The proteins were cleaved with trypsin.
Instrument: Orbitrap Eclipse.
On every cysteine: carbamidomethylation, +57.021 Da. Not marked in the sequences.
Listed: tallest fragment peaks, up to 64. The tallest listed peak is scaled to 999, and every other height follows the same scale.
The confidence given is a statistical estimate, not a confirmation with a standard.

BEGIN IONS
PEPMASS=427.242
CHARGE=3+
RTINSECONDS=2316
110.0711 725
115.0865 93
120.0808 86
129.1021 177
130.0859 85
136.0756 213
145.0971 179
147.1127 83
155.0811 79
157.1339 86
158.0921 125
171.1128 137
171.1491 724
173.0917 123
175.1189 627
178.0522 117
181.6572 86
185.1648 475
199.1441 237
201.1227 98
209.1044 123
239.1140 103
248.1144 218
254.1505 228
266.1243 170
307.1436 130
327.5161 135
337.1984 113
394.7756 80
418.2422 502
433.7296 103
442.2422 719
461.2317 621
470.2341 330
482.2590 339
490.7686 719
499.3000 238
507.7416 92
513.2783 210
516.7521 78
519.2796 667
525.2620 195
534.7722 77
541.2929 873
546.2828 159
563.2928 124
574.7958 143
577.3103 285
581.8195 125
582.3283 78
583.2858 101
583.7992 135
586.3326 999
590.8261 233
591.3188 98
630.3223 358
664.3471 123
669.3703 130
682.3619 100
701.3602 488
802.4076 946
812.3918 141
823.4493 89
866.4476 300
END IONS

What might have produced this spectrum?
VVTPPRPDAATR, 99%

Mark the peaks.
175.1189 [y1], 418.2422 [y4], 630.3223 [y6], 442.2422 [y8²⁺], 490.7686 [y9²⁺], 327.5161 [y9³⁺], 541.2929 [y10²⁺], 590.8261 [y11²⁺], 199.1441 [b2], 158.0921 [y1-NH3], 866.4476 [y8-NH3], 433.7296 [y8-NH3²⁺], 482.2590 [y9-NH3²⁺], 581.8195 [y11-H2O²⁺], 171.1491 [a2], 563.2928 [int. PPRPD]
Further peaks fit a co-eluting peptide: IVGAHTDSPNLR (3+), giving 499.3000 [y4], 586.3326 [y5], 701.3602 [y6], 802.4076 [y7]